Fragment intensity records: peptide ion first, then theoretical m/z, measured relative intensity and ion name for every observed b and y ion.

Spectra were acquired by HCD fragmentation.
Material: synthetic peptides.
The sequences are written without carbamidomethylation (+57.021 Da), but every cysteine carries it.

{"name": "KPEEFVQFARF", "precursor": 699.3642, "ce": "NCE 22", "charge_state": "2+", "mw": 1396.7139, "msms": [[166.086, 357, "y1"], [226.155, 524, "b2"], [322.187, 167, "y2"], [355.198, 119, "b3"], [393.224, 119, "y3"], [484.240, 95, "b4"], [540.293, 262, "y4"], [631.309, 119, "b5"], [635.317, 952, "y10 2+"], [668.352, 571, "y5"], [730.377, 95, "b6"], [767.420, 357, "y6"], [914.488, 333, "y7"], [1043.531, 405, "y8"], [1172.573, 1000, "y9"], [1269.626, 405, "y10"]]}

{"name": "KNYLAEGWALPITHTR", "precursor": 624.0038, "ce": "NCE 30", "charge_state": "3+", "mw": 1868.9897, "msms": [[136.074, 160, "imm. Y"], [175.119, 80, "y1"], [276.167, 10, "y2"], [362.709, 400, "y6 2+"], [406.208, 20, "b3"], [413.226, 40, "y3"], [419.251, 60, "y7 2+"], [481.740, 50, "b8 2+"], [514.273, 140, "y4"], [517.259, 40, "b9 2+"], [519.293, 30, "b4"], [590.330, 40, "b5"], [622.327, 90, "b11 2+"], [627.357, 90, "y5"], [719.372, 50, "b6"], [724.410, 1000, "y6"], [776.394, 90, "b7"], [814.433, 10, "y14 2+"], [837.494, 90, "y7"], [871.455, 30, "y15 2+"], [908.531, 60, "y8"], [962.473, 80, "b8"], [1033.510, 270, "b9"], [1146.594, 90, "b10"]]}

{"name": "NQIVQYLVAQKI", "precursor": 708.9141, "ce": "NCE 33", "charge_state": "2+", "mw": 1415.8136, "msms": [[132.102, 10, "y1"], [243.109, 1000, "b2"], [260.197, 410, "y2"], [356.193, 350, "b3"], [388.255, 100, "y3"], [455.261, 140, "b4"], [459.293, 370, "y4"], [558.361, 200, "y5"], [583.320, 30, "b5"], [643.367, 10, "b11 2+"], [671.445, 130, "y6"], [746.383, 50, "b6"], [834.508, 180, "y7"], [859.467, 50, "b7"], [958.536, 20, "b8"], [962.567, 240, "y8"], [1061.635, 330, "y9"], [1174.719, 90, "y10"]]}

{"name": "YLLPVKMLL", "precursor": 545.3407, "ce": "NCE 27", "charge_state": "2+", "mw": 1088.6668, "msms": [[132.102, 120, "y1"], [245.186, 40, "y2"], [277.155, 1000, "b2"], [350.725, 230, "y6 2+"], [390.239, 90, "b3"], [407.267, 140, "y7 2+"], [504.321, 100, "y4"], [603.390, 50, "y5"], [700.443, 930, "y6"], [813.527, 460, "y7"], [845.495, 90, "b7"], [958.579, 90, "b8"]]}

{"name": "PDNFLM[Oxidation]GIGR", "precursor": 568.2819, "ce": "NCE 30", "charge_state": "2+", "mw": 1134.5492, "msms": [[175.119, 100, "y1"], [213.087, 790, "b2"], [232.140, 480, "y2"], [327.130, 770, "b3"], [331.686, 20, "y6 2+"], [345.224, 70, "y3"], [402.246, 730, "y4"], [405.221, 40, "y7 2+"], [462.242, 20, "y8 2+"], [474.198, 410, "b4"], [549.281, 840, "y5"], [587.282, 120, "b5"], [662.365, 1000, "y6"], [734.318, 60, "b6"], [791.339, 20, "b7"], [809.434, 480, "y7"], [904.423, 30, "b8"], [923.477, 830, "y8"], [1038.504, 850, "y9"]]}

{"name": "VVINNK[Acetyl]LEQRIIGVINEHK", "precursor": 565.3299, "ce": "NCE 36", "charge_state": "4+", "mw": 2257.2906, "msms": [[147.113, 450, "y1"], [199.144, 840, "b2"], [284.172, 650, "y2"], [312.228, 50, "b3"], [413.214, 110, "y3"], [527.257, 510, "y4"], [589.854, 80, "y10 2+"], [640.341, 460, "y5"], [653.883, 570, "y11 2+"], [718.404, 850, "y12 2+"], [774.946, 1000, "y13 2+"], [796.431, 890, "y7"], [859.999, 430, "y14 2+"], [909.515, 390, "y8"], [917.021, 630, "y15 2+"], [974.042, 740, "y16 2+"], [1022.599, 60, "y9"]]}

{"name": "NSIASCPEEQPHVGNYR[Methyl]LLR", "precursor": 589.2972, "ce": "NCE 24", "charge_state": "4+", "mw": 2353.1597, "msms": [[202.082, 200, "b2"], [315.166, 330, "b3"], [386.203, 90, "b4"], [453.269, 10, "y7 2+"], [473.235, 10, "b5"], [499.276, 20, "y12 3+"], [574.641, 770, "y14 3+"], [619.859, 150, "y10 2+"], [627.984, 500, "y15 3+"], [656.995, 290, "y16 3+"], [680.674, 670, "y17 3+"], [683.889, 70, "y11 2+"], [718.369, 210, "y18 3+"], [748.410, 60, "y12 2+"], [812.931, 40, "y13 2+"], [861.458, 1000, "y14 2+"], [892.389, 10, "b16 2+"], [941.473, 40, "y15 2+"], [984.989, 50, "y16 2+"]]}

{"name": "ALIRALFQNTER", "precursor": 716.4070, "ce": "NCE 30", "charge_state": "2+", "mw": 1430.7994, "msms": [[175.119, 1000, "y1"], [185.128, 210, "b2"], [298.213, 50, "b3"], [304.162, 60, "y2"], [454.314, 340, "b4"], [519.252, 70, "y4"], [564.830, 60, "b10 2+"], [624.346, 50, "y10 2+"], [638.435, 240, "b6"], [647.311, 210, "y5"], [785.503, 300, "b7"], [794.379, 420, "y6"], [907.463, 330, "y7"], [913.562, 240, "b8"], [978.500, 680, "y8"], [1027.605, 70, "b9"], [1128.652, 190, "b10"], [1257.695, 620, "b11"]]}

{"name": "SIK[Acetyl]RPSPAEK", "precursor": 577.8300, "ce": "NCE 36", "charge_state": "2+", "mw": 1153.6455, "msms": [[147.113, 760, "y1"], [201.123, 140, "b2"], [276.155, 330, "y2"], [312.695, 40, "b5 2+"], [356.211, 150, "b6 2+"], [371.229, 110, "b3"], [404.737, 140, "b7 2+"], [440.256, 120, "b8 2+"], [444.245, 390, "y4"], [477.772, 120, "y8 2+"], [504.777, 70, "b9 2+"], [527.330, 460, "b4"], [531.277, 60, "y5"], [534.314, 110, "y9 2+"], [624.383, 60, "b5"], [628.330, 260, "y6"], [711.415, 630, "b6"], [784.431, 200, "y7"], [879.505, 840, "b8"], [954.537, 560, "y8"], [1008.547, 1000, "b9"]]}

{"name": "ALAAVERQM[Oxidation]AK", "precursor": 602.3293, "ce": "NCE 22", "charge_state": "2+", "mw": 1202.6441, "msms": [[147.113, 300, "y1"], [185.128, 340, "b2"], [218.150, 230, "y2"], [256.166, 340, "b3"], [327.203, 310, "b4"], [365.185, 90, "y3"], [426.271, 190, "b5"], [439.232, 60, "y7 2+"], [474.750, 300, "y8 2+"], [493.244, 80, "y4"], [493.758, 130, "b9 2+"], [510.269, 1000, "y9 2+"], [529.277, 110, "b10 2+"], [555.314, 280, "b6"], [566.811, 140, "y10 2+"], [649.345, 510, "y5"], [711.415, 100, "b7"], [778.388, 360, "y6"], [877.456, 280, "y7"], [948.493, 180, "y8"], [986.509, 170, "b9"], [1019.530, 250, "y9"], [1057.546, 270, "b10"]]}

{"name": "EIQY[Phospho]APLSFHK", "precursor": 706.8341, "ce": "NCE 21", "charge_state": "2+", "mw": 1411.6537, "msms": [[147.113, 70, "y1"], [243.134, 80, "b2"], [284.172, 100, "y2"], [371.193, 130, "b3"], [431.240, 90, "y3"], [518.272, 240, "y4"], [521.742, 20, "y8 2+"], [585.771, 1000, "y9 2+"], [614.222, 150, "b4"], [642.313, 100, "y10 2+"], [685.259, 270, "b5"], [728.409, 820, "y6"], [799.446, 340, "y7"], [895.396, 60, "b7"], [1042.476, 410, "y8"], [1129.497, 20, "b9"], [1170.534, 150, "y9"], [1266.555, 40, "b10"]]}

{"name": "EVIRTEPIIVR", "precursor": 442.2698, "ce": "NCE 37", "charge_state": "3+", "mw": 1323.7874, "msms": [[175.119, 540, "y1"], [229.118, 30, "b2"], [274.187, 260, "y2"], [299.208, 100, "y5 2+"], [387.271, 1000, "y3"], [492.303, 90, "y8 2+"], [498.303, 20, "b4"], [500.355, 440, "y4"], [548.846, 310, "y9 2+"], [597.408, 790, "y5"], [599.351, 40, "b5"], [726.451, 30, "y6"], [728.394, 160, "b6"], [825.446, 10, "b7"], [827.499, 80, "y7"]]}

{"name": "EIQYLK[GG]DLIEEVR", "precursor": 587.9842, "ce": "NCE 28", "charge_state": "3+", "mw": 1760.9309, "msms": [[175.119, 90, "y1"], [243.134, 120, "b2"], [266.640, 10, "y4 2+"], [274.187, 140, "y2"], [323.182, 130, "y5 2+"], [371.193, 100, "b3"], [379.724, 20, "y6 2+"], [403.230, 180, "y3"], [532.273, 1000, "y4"], [534.256, 60, "b4"], [558.306, 390, "y8 2+"], [559.298, 30, "b8 2+"], [614.848, 320, "y9 2+"], [615.840, 20, "b9 2+"], [645.357, 680, "y5"], [647.340, 60, "b5"], [696.380, 400, "y10 2+"], [758.441, 150, "y6"], [760.409, 190, "y11 2+"], [873.468, 300, "y7"], [1004.505, 20, "b7"], [1115.605, 60, "y8"], [1117.589, 50, "b8"], [1228.690, 10, "y9"]]}